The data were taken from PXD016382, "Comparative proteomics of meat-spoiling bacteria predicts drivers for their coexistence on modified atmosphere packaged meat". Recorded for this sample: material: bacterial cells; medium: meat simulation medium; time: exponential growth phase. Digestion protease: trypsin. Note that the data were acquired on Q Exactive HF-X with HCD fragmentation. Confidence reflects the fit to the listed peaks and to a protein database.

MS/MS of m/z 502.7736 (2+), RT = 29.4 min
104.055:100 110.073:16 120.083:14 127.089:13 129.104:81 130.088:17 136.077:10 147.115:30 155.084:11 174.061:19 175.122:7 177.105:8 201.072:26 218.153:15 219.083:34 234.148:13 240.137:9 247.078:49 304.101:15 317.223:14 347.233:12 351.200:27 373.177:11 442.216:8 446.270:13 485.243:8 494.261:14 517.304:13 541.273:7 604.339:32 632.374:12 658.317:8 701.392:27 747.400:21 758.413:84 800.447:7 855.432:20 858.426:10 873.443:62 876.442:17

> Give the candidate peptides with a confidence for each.
KEN[Deamidated]GIDLSK, firm, 99%

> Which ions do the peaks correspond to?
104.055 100 unknown
110.073 16 unknown
120.083 14 unknown
127.089 13 unknown
129.104 81 y(1)-H2O
130.088 17 y(1)-NH3
136.077 10 unknown
147.115 30 y(1)
155.084 11 unknown
174.061 19 unknown
175.122 7 unknown
177.105 8 unknown
201.072 26 unknown
218.153 15 unknown
219.083 34 unknown
234.148 13 y(2)
240.137 9 b(2)-H2O
247.078 49 unknown
304.101 15 unknown
317.223 14 unknown
347.233 12 y(3)
351.200 27 unknown
373.177 11 b(3)
442.216 8 unknown
446.270 13 unknown
485.243 8 unknown
494.261 14 precursor-NH3(2+)
517.304 13 unknown
541.273 7 unknown
604.339 32 unknown
632.374 12 y(6)
658.317 8 b(6)
701.392 27 unknown
747.400 21 y(7)
758.413 84 unknown
800.447 7 unknown
855.432 20 unknown
858.426 10 b(8)
873.443 62 unknown
876.442 17 y(8)

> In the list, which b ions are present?
b3, b6 and b8.